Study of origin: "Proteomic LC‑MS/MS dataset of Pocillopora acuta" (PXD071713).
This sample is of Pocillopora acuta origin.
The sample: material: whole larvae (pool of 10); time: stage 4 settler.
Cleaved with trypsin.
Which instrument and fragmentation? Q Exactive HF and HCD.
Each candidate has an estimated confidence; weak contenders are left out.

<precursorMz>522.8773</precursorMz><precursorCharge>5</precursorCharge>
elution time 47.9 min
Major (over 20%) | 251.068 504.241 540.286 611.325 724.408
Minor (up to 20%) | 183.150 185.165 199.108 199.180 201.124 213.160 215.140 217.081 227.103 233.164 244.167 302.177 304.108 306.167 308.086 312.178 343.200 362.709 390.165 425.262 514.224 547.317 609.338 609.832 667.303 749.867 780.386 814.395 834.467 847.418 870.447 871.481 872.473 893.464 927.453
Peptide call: IKPEYSEILSHEALEFLADLHR, 90%
Calculated monoisotopic mass: 2609.3490 Da
Precursor error: +0.4 ppm
Explained intensity: 34%
Backbone bonds with an ion: 7 of 21
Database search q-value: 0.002
Cleavage: one end was not made by the enzyme
Matched peaks:
- y2 +HR, 312.178
- y3 +L, 425.262
- y4 +D, 540.286
- y5 +A, 611.325
- y5²⁺, 306.167
- y6 +L, 724.408
- y6²⁺, 362.709
- y7 +F, 871.481
- b7, 847.418
- b15²⁺, 870.447
- int. PEY, 390.165